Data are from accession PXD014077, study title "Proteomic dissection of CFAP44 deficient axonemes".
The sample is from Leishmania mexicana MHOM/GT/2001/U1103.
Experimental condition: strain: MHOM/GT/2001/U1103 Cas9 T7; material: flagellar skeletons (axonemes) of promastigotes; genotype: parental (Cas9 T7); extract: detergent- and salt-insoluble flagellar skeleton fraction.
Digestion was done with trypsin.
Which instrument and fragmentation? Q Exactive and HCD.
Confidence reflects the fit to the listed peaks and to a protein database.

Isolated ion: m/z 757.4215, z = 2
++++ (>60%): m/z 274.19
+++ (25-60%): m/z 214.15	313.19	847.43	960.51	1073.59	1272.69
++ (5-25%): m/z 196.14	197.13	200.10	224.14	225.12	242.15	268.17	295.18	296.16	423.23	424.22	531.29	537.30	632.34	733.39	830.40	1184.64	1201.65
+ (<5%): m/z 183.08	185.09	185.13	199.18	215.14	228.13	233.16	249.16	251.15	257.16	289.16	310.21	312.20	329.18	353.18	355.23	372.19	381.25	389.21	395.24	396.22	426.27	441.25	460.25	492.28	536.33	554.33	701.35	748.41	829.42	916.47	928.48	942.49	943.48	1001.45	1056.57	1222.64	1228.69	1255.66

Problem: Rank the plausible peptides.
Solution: QLAQLLNTTAADVR
How sure: high, 99%
Competing matches: none found

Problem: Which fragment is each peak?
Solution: 185.13 = internal-LA | 200.10 = internal-AQ | 214.15 = a2 | 224.14 = b2-H2O | 225.12 = b2-NH3 | 228.13 = internal-LN | 242.15 = b2 | 257.16 = y2-NH3 | 274.19 = y2 | 295.18 = b3-H2O | 296.16 = b3-NH3 | 313.19 = b3 | 329.18 = internal-LNT | 355.23 = internal-QLL | 372.19 = y3-NH3 | 389.21 = y3 | 423.23 = b4-H2O | 424.22 = y8²⁺ | 426.27 = internal-LAQL | 441.25 = b4 | 460.25 = y4 | 531.29 = y5 | 536.33 = b5-H2O | 537.30 = y10²⁺ | 554.33 = b5 | 632.34 = y6 | 733.39 = y7 | 748.41 = p-H2O²⁺ | 829.42 = y8-H2O | 830.40 = y8-NH3 | 847.43 = y8 | 942.49 = y9-H2O | 943.48 = y9-NH3 | 960.51 = y9 | 1056.57 = y10-NH3 | 1073.59 = y10 | 1184.64 = y11-NH3 | 1201.65 = y11 | 1222.64 = b12-H2O | 1255.66 = y12-NH3 | 1272.69 = y12

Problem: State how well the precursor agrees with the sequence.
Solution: Error +1.6 ppm vs. calculated m/z 757.4203.

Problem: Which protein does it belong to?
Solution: Carbamoyl phosphate synthase arginine-specific large chain (LMXM_16_0590, E9AQL8), residues 863 to 876.

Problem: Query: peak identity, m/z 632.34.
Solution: The ion y6 gives the peak at m/z 632.34; it corresponds to the last 6 residues (TAADVR), charge 1+.

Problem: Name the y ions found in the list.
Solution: y2, y3, y4, y5, y6, y7, y8, y9, y10, y11 and y12.